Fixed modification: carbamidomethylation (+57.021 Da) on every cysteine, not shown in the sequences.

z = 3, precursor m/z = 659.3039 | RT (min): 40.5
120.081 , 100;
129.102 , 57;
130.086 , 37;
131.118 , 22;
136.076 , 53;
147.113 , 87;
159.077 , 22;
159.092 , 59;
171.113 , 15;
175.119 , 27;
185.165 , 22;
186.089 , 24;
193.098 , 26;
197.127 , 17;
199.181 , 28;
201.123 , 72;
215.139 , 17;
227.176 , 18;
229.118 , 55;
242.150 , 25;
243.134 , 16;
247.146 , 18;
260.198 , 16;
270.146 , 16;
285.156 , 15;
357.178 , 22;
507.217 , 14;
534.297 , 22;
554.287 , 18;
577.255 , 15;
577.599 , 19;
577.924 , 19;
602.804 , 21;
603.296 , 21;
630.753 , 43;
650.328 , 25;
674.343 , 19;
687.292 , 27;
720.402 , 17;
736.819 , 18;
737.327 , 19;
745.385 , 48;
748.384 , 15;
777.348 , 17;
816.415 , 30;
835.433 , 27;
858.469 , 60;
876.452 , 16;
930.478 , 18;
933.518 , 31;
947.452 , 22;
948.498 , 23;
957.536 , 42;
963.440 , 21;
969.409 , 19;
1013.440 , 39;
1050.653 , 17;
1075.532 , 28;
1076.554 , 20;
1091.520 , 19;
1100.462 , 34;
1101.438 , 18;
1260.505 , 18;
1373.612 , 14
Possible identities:
1) VEQFVICSPHDN[Deamidated]ESWK (highly likely)
Elemental formula: C87H126N22O29S | Monoisotopic mass: 1974.8782 Da | Error: +5.9 ppm | Matched intensity: 38% | Observed mass: 1974.890 Da
Assignments:
120.081 , 100 (immonium F);
129.102 , 57 (y1-H2O);
130.086 , 37 (y1-NH3);
131.118 , 22 (unknown);
136.076 , 53 (unknown);
147.113 , 87 (y1);
159.077 , 22 (unknown);
159.092 , 59 (immonium W);
171.113 , 15 (unknown);
175.119 , 27 (unknown);
185.165 , 22 (unknown);
186.089 , 24 (unknown);
193.098 , 26 (unknown);
197.127 , 17 (unknown);
199.181 , 28 (unknown);
201.123 , 72 (a2);
215.139 , 17 (unknown);
227.176 , 18 (unknown);
229.118 , 55 (b2);
242.150 , 25 (unknown);
243.134 , 16 (unknown);
247.146 , 18 (unknown);
260.198 , 16 (unknown);
270.146 , 16 (unknown);
285.156 , 15 (unknown);
357.178 , 22 (b3);
507.217 , 14 (y8²⁺);
534.297 , 22 (unknown);
554.287 , 18 (unknown);
577.255 , 15 (unknown);
577.599 , 19 (unknown);
577.924 , 19 (unknown);
602.804 , 21 (unknown);
603.296 , 21 (unknown);
630.753 , 43 (y10²⁺);
650.328 , 25 (unknown);
674.343 , 19 (unknown);
687.292 , 27 (y11²⁺);
720.402 , 17 (unknown);
736.819 , 18 (y12²⁺);
737.327 , 19 (unknown);
745.385 , 48 (unknown);
748.384 , 15 (unknown);
777.348 , 17 (unknown);
816.415 , 30 (unknown);
835.433 , 27 (unknown);
858.469 , 60 (unknown);
876.452 , 16 (unknown);
930.478 , 18 (unknown);
933.518 , 31 (unknown);
947.452 , 22 (unknown);
948.498 , 23 (unknown);
957.536 , 42 (unknown);
963.440 , 21 (unknown);
969.409 , 19 (unknown);
1013.440 , 39 (y8);
1050.653 , 17 (unknown);
1075.532 , 28 (unknown);
1076.554 , 20 (unknown);
1091.520 , 19 (unknown);
1100.462 , 34 (y9);
1101.438 , 18 (unknown);
1260.505 , 18 (y10);
1373.612 , 14 (unknown)

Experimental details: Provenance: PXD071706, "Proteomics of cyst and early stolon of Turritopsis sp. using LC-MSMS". Sample conditions: organism: Turritopsis sp; material: early stolon; treatment: mechanical injury. Cleavage enzyme: trypsin. Instrument: LTQ Orbitrap (fragmentation by HCD).